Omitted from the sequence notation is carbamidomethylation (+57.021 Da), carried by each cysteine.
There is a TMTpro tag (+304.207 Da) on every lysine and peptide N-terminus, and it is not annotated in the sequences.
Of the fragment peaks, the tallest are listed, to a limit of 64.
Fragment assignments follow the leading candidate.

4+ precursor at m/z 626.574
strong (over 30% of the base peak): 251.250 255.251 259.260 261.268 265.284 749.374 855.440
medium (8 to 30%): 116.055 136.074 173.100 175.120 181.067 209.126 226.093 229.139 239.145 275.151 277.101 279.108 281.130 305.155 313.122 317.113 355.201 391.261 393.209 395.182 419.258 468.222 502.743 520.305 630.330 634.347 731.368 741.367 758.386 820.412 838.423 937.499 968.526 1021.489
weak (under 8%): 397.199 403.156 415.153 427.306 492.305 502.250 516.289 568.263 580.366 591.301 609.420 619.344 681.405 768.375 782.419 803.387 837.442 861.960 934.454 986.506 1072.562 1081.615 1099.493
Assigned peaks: y(1) at 175.120, y(4) at 516.289, y(5) at 630.330, y(6) at 758.386, y(7) at 855.440, y(8) at 968.526, y(9) at 1081.615, b(1) at 419.258, b(2) at 520.305, b(3) at 634.347, b(4) at 749.374, b(5) at 820.412, b(6) at 934.454, b(7) at 1021.489, y(6)-NH3 at 741.367, y(7)-NH3 at 838.423, b(4)-H2O at 731.368, b(5)-NH3 at 803.387, a(1) at 391.261, a(2) at 492.305, internal PQNQ at 468.222
Interpretation: NTNDANSCQIIIPQNQVNR - 0.99
Mods: only the fixed ones
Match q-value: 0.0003
Neutral mass: 2502.267 Da

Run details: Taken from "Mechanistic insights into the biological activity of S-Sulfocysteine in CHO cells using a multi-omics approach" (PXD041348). Source species: Cricetulus griseus. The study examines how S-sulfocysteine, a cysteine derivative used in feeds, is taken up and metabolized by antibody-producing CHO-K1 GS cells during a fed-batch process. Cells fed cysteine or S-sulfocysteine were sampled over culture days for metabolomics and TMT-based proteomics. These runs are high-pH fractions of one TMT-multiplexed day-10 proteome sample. Experimental condition: run type: fraction series; strain: CHO-K1 GS; material: cells; extract: tryptic peptides, high pH reversed-phase fraction; fraction: fraction 2. Digestion was done with trypsin. MS used: timsTOF Pro.